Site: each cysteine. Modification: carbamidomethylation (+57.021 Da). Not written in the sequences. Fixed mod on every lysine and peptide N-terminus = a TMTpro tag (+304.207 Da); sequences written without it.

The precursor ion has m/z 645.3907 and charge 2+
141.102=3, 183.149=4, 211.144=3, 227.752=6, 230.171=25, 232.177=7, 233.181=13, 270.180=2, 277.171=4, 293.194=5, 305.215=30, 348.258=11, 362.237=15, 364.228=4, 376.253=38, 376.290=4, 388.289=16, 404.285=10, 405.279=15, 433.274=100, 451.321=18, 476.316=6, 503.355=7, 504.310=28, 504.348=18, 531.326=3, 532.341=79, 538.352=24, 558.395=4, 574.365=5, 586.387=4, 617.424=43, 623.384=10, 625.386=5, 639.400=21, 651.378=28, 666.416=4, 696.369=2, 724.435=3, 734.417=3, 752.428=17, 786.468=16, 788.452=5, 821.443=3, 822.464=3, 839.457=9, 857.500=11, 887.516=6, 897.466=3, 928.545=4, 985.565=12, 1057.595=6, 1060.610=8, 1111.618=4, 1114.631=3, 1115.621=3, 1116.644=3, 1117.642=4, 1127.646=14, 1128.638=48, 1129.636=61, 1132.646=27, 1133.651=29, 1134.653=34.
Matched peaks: 451.321 (y1+); 538.352 (y2+); 639.400 (y3+); 786.468 (y4+); 857.500 (y5+); 928.545 (y6+); 362.237 (b1+); 433.274 (b2+); 504.310 (b3+); 651.378 (b4+); 752.428 (b5+); 839.457 (b6+); 734.417 (b5-H2O+); 821.443 (b6-H2O+); 405.279 (a2+); 476.316 (a3+); 623.384 (a4+); 724.435 (a5+); 305.215 (whole tag)
Call: GAAFTSK
Probability correct: 0.99
Precursor mass error: +2.5 ppm
Cleavage: one end was not made by the enzyme

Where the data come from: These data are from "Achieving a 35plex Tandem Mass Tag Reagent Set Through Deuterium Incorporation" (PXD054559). The sample under study is from Homo sapiens. The sample: material: cells. Protease for the digest: trypsin. Fragment ions were generated by HCD.